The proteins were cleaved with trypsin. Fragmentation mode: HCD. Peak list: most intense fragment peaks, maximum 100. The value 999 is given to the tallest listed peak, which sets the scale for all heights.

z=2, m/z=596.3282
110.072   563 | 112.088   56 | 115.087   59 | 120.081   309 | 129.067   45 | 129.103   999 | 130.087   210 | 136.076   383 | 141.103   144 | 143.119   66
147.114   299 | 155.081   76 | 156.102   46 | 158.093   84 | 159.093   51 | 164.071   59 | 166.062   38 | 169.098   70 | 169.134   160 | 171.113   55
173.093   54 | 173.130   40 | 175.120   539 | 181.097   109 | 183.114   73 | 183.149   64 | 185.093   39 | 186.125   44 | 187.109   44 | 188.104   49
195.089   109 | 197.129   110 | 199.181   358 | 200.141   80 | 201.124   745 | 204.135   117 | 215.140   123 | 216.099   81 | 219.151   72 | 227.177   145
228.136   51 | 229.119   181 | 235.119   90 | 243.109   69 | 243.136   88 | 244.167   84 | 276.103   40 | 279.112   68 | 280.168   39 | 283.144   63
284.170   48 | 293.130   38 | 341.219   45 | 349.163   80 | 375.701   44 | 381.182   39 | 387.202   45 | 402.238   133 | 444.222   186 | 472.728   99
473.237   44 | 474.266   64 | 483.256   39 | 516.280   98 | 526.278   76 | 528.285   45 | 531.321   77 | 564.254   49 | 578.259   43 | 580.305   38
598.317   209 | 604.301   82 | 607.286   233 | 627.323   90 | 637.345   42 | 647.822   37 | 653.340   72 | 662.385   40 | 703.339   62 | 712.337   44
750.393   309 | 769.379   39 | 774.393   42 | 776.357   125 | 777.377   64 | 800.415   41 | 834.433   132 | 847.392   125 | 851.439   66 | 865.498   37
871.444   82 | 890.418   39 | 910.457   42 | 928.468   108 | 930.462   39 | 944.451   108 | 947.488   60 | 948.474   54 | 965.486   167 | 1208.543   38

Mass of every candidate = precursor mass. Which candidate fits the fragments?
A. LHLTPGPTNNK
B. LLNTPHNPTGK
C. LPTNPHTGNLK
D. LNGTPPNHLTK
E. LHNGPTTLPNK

Selected: B, LLNTPHNPTGK.

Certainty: 99%
Fragment assignments: imm. H (110.07), y1-H2O (129.10), y1-NH3 (130.09), y1 (147.11), y2-H2O (186.13), y2-NH3 (187.11), a2 (199.18), y2 (204.14), b2 (227.18), b3 (341.22), internal PHN (349.16), y7++ (375.70), b7-NH3++ (387.20), y4 (402.24), y5 (516.28), y6 (653.34), y7 (750.39), y8 (851.44), y9 (965.49)